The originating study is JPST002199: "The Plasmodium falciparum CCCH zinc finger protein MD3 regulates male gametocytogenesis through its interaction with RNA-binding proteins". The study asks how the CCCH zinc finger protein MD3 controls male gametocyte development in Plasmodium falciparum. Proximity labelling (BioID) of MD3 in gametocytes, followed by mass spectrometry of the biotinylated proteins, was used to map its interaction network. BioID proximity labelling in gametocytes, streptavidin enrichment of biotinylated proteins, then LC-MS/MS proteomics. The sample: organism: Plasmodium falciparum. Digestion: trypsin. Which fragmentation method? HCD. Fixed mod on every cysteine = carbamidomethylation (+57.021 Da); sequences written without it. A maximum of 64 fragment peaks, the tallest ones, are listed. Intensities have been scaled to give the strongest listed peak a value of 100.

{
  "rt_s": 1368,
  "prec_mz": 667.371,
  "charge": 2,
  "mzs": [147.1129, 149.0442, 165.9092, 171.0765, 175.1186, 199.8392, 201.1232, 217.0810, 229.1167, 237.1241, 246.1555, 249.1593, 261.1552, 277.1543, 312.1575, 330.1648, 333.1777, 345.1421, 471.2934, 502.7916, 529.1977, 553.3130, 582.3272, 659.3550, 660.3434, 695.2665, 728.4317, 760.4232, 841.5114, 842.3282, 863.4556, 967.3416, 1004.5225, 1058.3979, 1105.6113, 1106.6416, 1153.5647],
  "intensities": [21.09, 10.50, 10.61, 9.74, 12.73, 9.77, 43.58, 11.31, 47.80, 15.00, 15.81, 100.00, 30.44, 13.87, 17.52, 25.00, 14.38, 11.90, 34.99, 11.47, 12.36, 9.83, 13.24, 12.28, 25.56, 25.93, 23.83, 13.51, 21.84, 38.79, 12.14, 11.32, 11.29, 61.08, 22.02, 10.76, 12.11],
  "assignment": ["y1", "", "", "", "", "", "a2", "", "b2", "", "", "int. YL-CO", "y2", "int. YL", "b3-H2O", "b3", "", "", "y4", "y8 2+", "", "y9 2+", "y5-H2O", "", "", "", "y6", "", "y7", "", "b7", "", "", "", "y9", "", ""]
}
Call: VETYLKEPINK
Conf.: 99%
Bond coverage: 7 of 10; Observed mass: 1332.727 Da; Stretches of unproven order: V1-E2, K6-E7, P8-I9